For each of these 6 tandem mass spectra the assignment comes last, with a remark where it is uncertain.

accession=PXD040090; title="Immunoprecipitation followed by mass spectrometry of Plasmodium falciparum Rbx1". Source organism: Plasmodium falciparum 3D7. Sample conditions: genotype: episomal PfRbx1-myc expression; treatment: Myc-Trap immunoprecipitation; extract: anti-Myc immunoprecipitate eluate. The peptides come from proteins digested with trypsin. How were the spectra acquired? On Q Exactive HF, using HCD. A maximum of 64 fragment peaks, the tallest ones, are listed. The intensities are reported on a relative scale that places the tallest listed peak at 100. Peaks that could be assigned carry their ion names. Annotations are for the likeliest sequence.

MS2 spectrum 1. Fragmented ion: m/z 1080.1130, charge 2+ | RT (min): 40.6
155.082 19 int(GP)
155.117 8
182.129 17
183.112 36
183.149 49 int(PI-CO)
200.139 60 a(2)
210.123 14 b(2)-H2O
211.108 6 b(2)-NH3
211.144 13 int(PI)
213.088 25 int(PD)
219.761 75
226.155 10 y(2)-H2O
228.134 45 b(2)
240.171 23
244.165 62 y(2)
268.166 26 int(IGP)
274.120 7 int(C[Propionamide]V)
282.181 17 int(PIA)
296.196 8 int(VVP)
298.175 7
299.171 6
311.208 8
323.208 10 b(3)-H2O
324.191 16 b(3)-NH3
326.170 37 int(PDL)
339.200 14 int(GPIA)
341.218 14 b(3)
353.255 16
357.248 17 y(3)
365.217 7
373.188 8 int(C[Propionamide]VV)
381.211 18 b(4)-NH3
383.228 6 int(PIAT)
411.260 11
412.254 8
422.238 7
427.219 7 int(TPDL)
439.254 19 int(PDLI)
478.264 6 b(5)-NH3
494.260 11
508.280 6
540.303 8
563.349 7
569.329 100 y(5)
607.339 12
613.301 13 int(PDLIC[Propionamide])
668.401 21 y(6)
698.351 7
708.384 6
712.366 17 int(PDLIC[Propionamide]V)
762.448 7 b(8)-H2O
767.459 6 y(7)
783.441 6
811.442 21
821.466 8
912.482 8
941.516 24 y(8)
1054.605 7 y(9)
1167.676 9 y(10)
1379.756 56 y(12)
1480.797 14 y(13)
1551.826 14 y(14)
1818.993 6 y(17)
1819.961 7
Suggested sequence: QVIGPIATPDLIC[Propionamide]VVPDLPK (probable)
Modified residues: propionamide on C13; Source protein: acetate--CoA ligase (PF3D7_0627800, C6KTB4); Protein's organism: Plasmodium falciparum; Order not shown by the fragments: Q1-V2, G4-I6, P9-D10, P16-D17, P19-K20

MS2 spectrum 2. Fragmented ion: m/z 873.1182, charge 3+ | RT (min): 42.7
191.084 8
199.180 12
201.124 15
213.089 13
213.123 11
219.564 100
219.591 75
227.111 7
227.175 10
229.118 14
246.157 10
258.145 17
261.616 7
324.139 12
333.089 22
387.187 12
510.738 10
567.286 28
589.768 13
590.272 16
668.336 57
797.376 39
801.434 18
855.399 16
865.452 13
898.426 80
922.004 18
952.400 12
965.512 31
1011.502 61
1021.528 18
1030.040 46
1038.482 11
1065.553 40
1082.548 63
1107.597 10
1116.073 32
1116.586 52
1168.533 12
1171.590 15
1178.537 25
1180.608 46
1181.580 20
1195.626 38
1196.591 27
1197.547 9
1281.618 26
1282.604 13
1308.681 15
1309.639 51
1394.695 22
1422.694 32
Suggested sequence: none found

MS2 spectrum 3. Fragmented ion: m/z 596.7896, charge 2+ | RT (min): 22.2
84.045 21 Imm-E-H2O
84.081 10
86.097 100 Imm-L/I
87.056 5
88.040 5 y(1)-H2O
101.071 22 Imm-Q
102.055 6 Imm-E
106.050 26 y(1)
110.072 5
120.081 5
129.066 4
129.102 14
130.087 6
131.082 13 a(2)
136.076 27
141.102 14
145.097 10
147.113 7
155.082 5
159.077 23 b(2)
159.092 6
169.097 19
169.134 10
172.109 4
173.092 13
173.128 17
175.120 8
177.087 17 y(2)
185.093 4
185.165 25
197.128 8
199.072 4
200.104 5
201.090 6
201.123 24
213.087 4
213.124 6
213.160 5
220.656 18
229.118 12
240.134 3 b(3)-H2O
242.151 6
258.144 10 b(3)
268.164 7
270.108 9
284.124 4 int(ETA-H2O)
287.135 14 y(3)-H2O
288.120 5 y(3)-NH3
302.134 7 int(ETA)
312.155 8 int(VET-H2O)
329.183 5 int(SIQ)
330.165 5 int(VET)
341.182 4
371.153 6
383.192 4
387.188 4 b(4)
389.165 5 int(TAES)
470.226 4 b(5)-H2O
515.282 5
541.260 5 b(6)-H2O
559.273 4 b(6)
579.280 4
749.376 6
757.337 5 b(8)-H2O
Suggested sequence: SAVETAESIQAS (confident)
Modified residues: none; Source protein: Pyruvate kinase (PF3D7_0626800, C6KTA4); Protein's organism: Plasmodium falciparum; Order not shown by the fragments: S1-A2, T5-A6, E7-Q10

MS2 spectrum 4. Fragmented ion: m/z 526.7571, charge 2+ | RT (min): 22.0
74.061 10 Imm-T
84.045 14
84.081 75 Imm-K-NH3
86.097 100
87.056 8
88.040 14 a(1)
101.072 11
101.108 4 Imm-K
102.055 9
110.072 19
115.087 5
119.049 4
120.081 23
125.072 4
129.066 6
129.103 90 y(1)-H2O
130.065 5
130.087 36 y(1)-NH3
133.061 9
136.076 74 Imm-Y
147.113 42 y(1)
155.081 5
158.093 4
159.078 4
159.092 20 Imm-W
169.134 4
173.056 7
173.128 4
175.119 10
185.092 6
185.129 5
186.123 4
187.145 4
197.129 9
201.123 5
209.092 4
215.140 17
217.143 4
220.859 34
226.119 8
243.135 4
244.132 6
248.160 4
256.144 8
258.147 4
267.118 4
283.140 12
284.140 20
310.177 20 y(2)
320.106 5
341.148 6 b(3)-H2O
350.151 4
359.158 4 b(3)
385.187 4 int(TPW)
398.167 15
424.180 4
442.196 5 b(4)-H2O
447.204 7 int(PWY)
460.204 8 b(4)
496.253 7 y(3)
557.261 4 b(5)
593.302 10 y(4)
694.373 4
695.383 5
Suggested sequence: [Formyl]-SDKTPWYK (possible); or S[Formyl]DKTPWYK (unlikely); or SDK[Formyl]TPWYK (unlikely)
Source protein: Elongation factor 1-alpha (PF3D7_1357000, Q8I0P6); Protein's organism: Plasmodium falciparum

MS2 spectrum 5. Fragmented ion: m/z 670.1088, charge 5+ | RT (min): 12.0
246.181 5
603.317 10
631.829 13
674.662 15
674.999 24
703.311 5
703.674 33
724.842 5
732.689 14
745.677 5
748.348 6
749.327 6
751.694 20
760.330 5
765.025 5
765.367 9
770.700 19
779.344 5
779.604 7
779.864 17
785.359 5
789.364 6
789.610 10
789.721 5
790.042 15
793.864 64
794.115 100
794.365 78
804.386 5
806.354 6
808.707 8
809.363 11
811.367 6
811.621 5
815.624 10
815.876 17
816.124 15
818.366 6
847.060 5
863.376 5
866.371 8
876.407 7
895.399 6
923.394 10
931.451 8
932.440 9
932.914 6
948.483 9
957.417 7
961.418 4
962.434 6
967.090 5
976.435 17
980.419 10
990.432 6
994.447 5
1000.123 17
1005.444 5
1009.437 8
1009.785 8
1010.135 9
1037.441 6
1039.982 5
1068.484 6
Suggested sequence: no confident match

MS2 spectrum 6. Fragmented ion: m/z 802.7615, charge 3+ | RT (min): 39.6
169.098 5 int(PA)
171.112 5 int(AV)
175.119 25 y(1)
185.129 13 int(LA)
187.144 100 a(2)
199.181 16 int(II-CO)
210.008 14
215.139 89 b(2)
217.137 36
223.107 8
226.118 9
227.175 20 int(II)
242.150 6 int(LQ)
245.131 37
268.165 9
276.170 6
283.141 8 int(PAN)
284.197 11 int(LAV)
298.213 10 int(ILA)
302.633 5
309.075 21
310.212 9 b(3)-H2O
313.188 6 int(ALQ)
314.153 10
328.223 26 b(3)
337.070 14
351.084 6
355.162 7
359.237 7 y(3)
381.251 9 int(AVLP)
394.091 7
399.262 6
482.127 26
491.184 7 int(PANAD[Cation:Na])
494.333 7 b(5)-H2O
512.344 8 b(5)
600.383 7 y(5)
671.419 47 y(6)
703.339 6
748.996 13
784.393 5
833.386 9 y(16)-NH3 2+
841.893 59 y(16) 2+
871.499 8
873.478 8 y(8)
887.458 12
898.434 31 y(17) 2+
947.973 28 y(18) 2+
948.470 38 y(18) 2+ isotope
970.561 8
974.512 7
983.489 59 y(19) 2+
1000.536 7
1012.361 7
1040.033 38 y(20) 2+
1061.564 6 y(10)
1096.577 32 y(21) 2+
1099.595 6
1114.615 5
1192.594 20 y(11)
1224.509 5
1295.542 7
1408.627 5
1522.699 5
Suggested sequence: TIILAVLPANADMSTSDALQIAR + a sodium ion in place of a proton (+21.982 Da) (site open) (probable)
Source protein: Dynamin-like protein (PF3D7_1145400, Q8IHR4); Protein's organism: Plasmodium falciparum